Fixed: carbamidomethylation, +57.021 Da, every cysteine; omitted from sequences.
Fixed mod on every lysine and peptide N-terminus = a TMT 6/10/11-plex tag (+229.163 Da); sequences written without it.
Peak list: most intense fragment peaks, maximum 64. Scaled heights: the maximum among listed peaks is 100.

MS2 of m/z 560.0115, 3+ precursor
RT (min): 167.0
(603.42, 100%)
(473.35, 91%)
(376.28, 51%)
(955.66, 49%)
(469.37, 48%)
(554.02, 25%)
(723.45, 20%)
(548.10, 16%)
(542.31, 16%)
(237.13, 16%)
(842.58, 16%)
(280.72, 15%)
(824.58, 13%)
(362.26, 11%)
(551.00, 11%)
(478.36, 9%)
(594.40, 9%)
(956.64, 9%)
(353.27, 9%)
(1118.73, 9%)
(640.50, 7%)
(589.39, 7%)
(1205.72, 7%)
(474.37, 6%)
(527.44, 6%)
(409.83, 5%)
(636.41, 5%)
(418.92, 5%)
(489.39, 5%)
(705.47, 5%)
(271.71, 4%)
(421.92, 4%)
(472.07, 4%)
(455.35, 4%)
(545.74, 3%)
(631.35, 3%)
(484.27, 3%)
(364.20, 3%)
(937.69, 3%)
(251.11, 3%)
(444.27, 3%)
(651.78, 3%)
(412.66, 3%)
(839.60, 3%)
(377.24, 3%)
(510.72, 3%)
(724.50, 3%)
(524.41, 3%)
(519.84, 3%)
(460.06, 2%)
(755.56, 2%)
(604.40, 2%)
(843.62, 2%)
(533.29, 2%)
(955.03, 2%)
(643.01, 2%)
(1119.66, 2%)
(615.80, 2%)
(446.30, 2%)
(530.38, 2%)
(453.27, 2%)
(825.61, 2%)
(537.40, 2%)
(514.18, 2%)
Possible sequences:
1) LLALN[Deamidated]SLYSPK	almost certain, 99%
Modifications: deamidation on N5
Precursor mass error: +0.5 ppm
Matched intensity: 84%
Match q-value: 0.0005
Neutral mass: 1677.013 Da
Order not shown by the fragments: L1-A3
Peak assignments: 237.13 (y2++); 280.72 (y3++); 362.26 (y4++); 376.28 (y1); 377.24 (y1 iso1); 409.83 (y5-H2O++); 418.92 (y5++); 421.92 (b6++); 455.35 (y2-H2O); 469.37 (b7-H2O++); 473.35 (y2); 474.37 (y2 iso1); 478.36 (b7++); 519.84 (y7++); 527.44 (b3); 542.31 (y3-H2O); 551.00 (b8-H2O++); 554.02 (parent-H2O+++); 594.40 (b9-H2O++); 603.42 (b9++); 640.50 (b4); 643.01 (b10-H2O++); 705.47 (y4-H2O); 723.45 (y4); 724.50 (y4 iso1); 755.56 (b5); 824.58 (b6-H2O); 842.58 (b6); 843.62 (b6 iso1); 955.66 (b7); 956.64 (b7 iso1); 1118.73 (b8); 1119.66 (b8 iso1); 1205.72 (b9)

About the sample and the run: The origin of the sample is Homo sapiens. Sample conditions: run type: fraction series; strain: Jurkat; material: cells; health: T-cell acute lymphoblastic leukemia cell line; time: 4 hours; tmt channels: vehicle (DMSO) x3, ALV1 1 µM, ALV2 1 µM; fraction: 8. Proteins were subjected to digestion with trypsin. Instrument: Orbitrap Fusion Lumos; fragmentation: CID. Low-resolution MS/MS; allow 0.5 m/z on fragment masses.